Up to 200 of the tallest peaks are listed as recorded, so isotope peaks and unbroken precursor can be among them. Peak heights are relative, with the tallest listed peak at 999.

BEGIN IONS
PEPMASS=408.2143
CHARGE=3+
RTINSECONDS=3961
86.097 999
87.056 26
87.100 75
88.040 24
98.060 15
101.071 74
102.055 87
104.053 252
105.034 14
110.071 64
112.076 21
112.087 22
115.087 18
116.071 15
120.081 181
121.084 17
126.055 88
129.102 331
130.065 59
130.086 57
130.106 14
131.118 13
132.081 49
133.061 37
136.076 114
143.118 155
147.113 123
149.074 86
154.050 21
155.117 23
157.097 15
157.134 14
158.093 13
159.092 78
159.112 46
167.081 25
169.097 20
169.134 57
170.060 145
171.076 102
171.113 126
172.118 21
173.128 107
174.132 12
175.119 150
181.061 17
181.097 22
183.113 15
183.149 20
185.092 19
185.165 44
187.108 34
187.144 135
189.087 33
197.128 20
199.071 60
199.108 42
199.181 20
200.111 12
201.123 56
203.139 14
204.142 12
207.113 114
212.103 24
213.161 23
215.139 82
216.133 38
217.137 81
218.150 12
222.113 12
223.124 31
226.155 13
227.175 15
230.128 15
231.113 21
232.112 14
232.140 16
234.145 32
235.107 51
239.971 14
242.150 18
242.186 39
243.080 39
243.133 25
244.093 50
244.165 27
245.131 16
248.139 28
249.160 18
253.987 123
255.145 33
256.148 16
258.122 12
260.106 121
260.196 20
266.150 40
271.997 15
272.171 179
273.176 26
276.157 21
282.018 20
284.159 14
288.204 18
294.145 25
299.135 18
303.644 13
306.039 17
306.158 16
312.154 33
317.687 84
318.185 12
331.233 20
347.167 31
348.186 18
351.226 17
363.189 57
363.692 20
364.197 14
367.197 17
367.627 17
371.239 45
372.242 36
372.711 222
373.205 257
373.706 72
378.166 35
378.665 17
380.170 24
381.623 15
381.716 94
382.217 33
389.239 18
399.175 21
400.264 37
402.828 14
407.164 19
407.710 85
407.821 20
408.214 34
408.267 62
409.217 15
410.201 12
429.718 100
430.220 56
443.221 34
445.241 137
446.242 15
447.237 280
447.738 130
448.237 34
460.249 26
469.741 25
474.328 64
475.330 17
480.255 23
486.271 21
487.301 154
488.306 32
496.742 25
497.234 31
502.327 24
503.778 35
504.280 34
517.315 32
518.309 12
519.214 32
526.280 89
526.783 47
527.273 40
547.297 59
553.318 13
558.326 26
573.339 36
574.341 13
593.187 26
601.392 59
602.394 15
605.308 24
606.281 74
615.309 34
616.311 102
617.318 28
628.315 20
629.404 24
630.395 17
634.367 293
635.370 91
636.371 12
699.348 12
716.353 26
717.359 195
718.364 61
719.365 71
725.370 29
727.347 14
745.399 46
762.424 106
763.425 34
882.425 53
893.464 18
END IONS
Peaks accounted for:
86.097,imm L/I
634.367,y(5)
447.237,y(7)^2
373.205,y(6)-NH3^2
104.053,imm M
372.711,y(6)-H2O^2
120.081,imm F
272.171,y(2)
487.301,y(4)
175.119,y(1)
447.738,y(7)^2+i
260.106,int MQ
207.113,int FS-CO
173.128,int SL-CO
762.424,y(6)
381.716,y(6)^2
635.370,y(5)+i
102.055,a(1)
317.687,y(5)^2
217.137,int LM-CO
87.100,imm L/I+i
101.071,imm Q
373.706,y(6)-NH3^2+i
199.071,b(2)-H2O
547.297,y(9)^2
201.123,int SL
235.107,int FS
745.399,y(6)-NH3
216.133,int SK
400.264,y(3)
503.778,y(8)^2
763.425,y(6)+i
408.214,precursor^3
448.237,y(7)^2+2i
504.280,y(8)^2+i
312.154,b(3)-H2O
189.087,a(2)
382.217,y(6)^2+i
255.145,y(2)-NH3
488.306,y(4)+i
273.176,y(2)+i
112.087,imm R-NH3
893.464,y(7)
121.084,imm F+i
245.131,int LM
183.113,int SL-H2O
232.112,int MQ-CO
158.093,y(1)-NH3
226.155,int KP
318.185,y(5)^2+i
174.132,int SL-CO+i
636.371,y(5)+2i
Top hit: ESLMQFSKPR
Estimated confidence: 99%
Modifications: none
Chemical formula: C53H87N15O16S
Calculated monoisotopic mass: 1221.6176 Da
Explained intensity: 47%
Bond coverage: 9 of 9
Measured neutral mass: 1221.621 Da
Another precursor seems to contribute: VDQYLYHMR (3+), giving y(2) 306.158, y(3) 443.221, y(4) 606.281, y(5) 719.365, y(6) 882.425

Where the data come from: Species listed for the study: Homo sapiens and Mus musculus. Proteolysis was carried out with trypsin. Data acquired on Q Exactive.